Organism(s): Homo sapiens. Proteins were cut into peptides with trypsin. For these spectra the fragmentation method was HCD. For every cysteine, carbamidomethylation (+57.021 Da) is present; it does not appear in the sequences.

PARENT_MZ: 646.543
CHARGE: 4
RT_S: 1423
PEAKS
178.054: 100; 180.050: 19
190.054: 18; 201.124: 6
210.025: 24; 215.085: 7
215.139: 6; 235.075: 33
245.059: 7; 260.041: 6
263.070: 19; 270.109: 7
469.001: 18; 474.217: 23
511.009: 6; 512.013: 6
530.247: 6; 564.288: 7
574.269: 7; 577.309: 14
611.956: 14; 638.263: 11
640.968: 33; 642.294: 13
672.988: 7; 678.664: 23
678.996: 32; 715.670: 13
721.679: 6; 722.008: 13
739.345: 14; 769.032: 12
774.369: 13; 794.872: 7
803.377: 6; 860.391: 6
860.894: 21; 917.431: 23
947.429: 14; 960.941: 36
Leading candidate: CTGTELSLDQCAHHGTHITCKR isolated at M+1 [probable, 90%]
Formula: C103H168N36O36S3; From protein: Lysyl oxidase homolog 3 (LOXL3, P58215); Location: 492-513; Neutral mass: 2582.143 Da (M+1 peak); Stretches of unproven order: C1-T2, G3-T4, C11-I18, T19-R22
What each peak is: y4 564.288, y12++ 739.345, y13++ 803.377, y14++ 860.894, y14+++ 574.269, y15++ 917.431, y15+++ 611.956, y16++ 960.941, y16+++ 640.968, y17+++ 678.664, y18+++ 721.679, y20+++ 774.369, y13-NH3++ 794.872, y17+++ iso1 678.996, y18+++ iso1 722.008